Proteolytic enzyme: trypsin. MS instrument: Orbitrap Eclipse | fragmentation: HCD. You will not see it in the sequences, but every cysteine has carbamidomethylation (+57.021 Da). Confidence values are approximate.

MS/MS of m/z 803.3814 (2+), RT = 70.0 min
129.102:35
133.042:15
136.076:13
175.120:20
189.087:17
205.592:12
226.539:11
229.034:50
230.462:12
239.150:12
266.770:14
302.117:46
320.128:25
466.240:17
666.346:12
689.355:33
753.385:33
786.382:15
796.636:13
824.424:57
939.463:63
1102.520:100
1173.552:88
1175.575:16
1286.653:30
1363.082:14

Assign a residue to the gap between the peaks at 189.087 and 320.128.
A residue mass of 131.040, that of methionine (M), matches the observed gap of 131.041.

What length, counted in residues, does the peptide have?
Peptide length = 14 residues.

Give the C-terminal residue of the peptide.
R, that is, arginine.

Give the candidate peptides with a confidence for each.
STMLAYDASSIQYR
Confidence: very high

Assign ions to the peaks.
  136.076 Y immonium
  175.120 y1
  189.087 b2
  302.117 b3-H2O
  320.128 b3
  466.240 y3
  666.346 y5
  753.385 y6
  824.424 y7
  939.463 y8
  1102.520 y9
  1173.552 y10
  1286.653 y11

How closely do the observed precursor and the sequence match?
The error is -1.4 ppm, given a calculated m/z of 803.3825.

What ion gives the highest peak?
The signal at m/z 1102.520 is annotated y9: the last 9 residues (YDASSIQYR), charge 1+.

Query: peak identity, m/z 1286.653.
The signal at m/z 1286.653 corresponds to y11, namely the last 11 residues (LAYDASSIQYR), charge 1+.